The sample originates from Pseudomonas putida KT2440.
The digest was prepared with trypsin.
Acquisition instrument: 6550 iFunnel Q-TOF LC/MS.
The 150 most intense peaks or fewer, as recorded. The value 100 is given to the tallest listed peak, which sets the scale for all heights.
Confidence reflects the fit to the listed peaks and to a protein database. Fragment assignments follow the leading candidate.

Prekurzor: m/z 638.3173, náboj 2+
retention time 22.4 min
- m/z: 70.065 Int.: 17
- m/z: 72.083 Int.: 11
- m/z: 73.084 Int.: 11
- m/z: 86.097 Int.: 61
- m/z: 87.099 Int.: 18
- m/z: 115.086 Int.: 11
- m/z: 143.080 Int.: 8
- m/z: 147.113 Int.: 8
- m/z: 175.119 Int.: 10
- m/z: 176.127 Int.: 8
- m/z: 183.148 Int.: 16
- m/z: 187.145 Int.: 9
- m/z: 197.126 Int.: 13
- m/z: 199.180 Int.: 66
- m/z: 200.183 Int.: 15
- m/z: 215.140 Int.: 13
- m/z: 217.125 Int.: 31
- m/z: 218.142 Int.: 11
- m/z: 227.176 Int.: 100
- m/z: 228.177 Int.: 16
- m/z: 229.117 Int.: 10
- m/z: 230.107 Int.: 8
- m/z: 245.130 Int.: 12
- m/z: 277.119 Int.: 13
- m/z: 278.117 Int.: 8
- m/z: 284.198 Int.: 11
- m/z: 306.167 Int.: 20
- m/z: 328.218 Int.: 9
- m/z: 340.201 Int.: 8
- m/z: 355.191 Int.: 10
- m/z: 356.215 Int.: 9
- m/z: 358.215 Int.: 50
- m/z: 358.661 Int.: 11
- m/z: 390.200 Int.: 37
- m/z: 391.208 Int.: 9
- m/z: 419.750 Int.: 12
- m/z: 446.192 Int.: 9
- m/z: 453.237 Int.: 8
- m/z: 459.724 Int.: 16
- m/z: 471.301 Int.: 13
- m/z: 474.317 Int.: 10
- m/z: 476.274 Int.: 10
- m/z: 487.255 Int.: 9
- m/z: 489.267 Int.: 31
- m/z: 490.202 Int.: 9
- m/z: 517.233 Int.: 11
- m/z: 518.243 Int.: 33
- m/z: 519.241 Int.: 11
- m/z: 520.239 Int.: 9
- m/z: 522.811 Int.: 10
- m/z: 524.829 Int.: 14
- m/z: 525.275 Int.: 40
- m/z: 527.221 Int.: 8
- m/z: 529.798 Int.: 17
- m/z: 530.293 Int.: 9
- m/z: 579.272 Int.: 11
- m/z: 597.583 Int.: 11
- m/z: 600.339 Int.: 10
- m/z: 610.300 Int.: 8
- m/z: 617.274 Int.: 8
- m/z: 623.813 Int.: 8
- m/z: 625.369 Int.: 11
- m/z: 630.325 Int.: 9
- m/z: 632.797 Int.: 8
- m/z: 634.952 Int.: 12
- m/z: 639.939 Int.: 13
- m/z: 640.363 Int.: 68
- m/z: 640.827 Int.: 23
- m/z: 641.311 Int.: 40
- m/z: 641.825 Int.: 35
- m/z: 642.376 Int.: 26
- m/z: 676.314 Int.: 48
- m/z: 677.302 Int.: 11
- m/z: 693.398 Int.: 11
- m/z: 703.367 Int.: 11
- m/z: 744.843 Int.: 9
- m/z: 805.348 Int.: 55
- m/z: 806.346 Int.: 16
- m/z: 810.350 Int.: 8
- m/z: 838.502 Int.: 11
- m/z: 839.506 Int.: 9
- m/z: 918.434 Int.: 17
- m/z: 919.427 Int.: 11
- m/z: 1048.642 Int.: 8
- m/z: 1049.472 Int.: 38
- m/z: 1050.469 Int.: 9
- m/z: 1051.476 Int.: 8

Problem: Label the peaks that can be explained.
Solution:
y1 +R 175.119
y4 +PDM 518.243
y6 +GT 676.314
y7 +E 805.348
y8 +L 918.434
y8^2 459.724
y9 +M 1049.472
b2 +IL 227.176
b3 +M 358.215
b4 +L 471.301
b5 +E 600.339
b3-18 340.201
a2 199.180
int(LMLE) 487.255
imm. P 70.065
imm. L/I 86.097
a2 isotope 200.183
y4 isotope 519.241
y7 isotope 806.346
y9 isotope 1050.469
y9 2nd isotope 1051.476

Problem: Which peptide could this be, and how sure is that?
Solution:
* ILMLEGTPDMR (prob. 0.99)

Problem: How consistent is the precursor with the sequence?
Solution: The theoretical m/z is 638.3254, which gives an error of -12.7 ppm.

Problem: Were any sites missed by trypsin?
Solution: No site was missed.